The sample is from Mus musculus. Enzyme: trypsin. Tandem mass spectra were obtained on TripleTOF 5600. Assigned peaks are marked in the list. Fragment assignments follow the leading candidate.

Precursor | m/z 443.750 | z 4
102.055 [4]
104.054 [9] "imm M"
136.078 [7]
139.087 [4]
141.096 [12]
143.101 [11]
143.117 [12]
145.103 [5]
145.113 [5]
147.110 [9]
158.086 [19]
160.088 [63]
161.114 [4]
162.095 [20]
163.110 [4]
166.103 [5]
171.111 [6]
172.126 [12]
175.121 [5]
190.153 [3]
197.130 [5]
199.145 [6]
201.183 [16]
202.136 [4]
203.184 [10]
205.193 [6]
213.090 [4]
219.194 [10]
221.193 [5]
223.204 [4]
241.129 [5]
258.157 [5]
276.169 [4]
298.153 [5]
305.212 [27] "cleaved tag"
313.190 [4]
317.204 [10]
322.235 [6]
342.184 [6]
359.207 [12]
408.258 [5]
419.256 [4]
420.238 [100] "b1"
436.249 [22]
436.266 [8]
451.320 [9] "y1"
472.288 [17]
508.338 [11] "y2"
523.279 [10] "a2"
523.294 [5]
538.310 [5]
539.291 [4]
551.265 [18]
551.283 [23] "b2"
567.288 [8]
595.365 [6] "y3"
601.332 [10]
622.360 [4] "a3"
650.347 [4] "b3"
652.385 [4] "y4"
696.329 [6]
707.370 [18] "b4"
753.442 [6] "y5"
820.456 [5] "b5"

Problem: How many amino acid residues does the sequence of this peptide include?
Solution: The peptide has 12 residues.

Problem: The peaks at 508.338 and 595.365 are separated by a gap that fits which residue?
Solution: Delta = 87.027; match: serine (S) (residue mass 87.032).

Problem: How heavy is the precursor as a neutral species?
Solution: 1770.971 Da, from (m/z − 1.00728) × 4.

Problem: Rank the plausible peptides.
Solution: (itraq8)-DMVGIAQTGSGK(itraq8) (0.99)

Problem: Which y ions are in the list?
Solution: y1, y2, y3, y4 and y5.